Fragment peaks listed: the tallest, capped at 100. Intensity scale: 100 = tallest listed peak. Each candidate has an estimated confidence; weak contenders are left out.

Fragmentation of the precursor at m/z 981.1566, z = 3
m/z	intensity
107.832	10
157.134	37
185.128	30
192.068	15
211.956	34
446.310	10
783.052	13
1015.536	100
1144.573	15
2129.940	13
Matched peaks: a2 (157.134), b2 (185.128), y9 (1015.536), y10 (1144.573)
Leading candidate: AIADGVQQTEHGNYLSLEPDISESIVR
Reliability: 0.60

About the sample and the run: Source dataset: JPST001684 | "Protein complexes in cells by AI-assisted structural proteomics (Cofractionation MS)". Taxonomy: Bacillus subtilis subsp. subtilis str. 168. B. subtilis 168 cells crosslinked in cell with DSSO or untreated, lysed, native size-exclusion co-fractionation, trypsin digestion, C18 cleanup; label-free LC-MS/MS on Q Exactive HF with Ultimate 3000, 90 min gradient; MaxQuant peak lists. Conditions of this sample: strain: 168. The peptides result from digestion with trypsin.